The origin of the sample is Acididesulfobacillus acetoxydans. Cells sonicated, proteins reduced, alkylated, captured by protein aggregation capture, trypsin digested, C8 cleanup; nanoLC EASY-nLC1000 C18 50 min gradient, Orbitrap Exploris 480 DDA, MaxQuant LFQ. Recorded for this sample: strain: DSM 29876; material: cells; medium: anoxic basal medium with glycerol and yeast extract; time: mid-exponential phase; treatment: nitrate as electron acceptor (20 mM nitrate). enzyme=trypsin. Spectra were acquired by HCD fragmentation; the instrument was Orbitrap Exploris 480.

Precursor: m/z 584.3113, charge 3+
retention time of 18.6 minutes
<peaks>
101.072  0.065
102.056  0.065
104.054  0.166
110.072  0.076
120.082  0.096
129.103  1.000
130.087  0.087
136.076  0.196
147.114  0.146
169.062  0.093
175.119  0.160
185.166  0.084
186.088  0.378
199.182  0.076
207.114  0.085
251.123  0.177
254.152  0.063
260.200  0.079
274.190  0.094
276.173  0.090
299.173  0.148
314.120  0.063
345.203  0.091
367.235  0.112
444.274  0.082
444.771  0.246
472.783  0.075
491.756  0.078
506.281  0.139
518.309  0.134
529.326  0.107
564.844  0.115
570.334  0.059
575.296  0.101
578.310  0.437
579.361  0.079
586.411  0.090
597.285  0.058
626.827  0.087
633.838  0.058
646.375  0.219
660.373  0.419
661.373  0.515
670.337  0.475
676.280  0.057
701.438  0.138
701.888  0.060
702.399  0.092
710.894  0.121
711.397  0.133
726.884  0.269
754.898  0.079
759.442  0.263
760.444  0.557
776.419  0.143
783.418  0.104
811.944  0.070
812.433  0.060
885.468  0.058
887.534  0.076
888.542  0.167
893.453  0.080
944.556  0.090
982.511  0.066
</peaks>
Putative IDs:
1) ANLISSSGKGHEYFLK, probability 99%
Chemical formula: C79H123N21O24 | Monoisotopic mass: 1749.9050 Da | Share of listed intensity explained: 39% | Backbone bonds with an ion: 8 of 15 | Protein: nitrate reductase (quinone) (DEACI_1355, A0A8S0WF62)
What each peak is: {"102.056": "imm. E", "110.072": "imm. H", "120.082": "imm. F", "129.103": "y1-H2O", "130.087": "y1-NH3", "136.076": "imm. Y", "147.114": "y1", "169.062": "b2-NH3", "186.088": "b2", "260.200": "y2", "299.173": "b3", "570.334": "y4", "578.310": "p-H2O^3+", "626.827": "y11^2+", "670.337": "y12^2+", "726.884": "y13^2+", "783.418": "y14^2+", "893.453": "y7"}
Probably co-isolated: MFKVGVTEVR, charge 2, m/z 583.33; its peaks: y1 175.119, y2 274.190, b4 506.281, y6 660.373, y7 759.442, y8 887.534